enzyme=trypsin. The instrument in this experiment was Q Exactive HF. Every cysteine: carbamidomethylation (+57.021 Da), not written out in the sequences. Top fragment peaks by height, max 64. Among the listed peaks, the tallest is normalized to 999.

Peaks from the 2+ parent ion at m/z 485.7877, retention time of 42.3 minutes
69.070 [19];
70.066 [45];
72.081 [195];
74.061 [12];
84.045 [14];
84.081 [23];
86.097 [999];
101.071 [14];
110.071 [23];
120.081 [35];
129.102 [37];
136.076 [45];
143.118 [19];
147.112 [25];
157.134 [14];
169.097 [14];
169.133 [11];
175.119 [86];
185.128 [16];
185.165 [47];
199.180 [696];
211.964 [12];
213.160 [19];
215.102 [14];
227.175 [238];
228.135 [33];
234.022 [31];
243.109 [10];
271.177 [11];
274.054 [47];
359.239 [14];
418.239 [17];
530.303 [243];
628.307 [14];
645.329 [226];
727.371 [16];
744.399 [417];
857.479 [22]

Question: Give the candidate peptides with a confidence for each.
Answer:
  LIVN(deam)GNAIR (0.99)

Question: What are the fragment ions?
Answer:
175.119 → y1
359.239 → y3
530.303 → y5
645.329 → y6
744.399 → y7
857.479 → y8
227.175 → b2
271.177 → y2-17
628.307 → y6-17
727.371 → y7-17
199.180 → a2
157.134 → internal AI-28
185.128 → internal AI
185.165 → internal IV-28
213.160 → internal IV
215.102 → internal VN(deam)
243.109 → internal GNA
72.081 → Imm-V
86.097 → Imm-L/I

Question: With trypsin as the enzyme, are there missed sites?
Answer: No site was missed.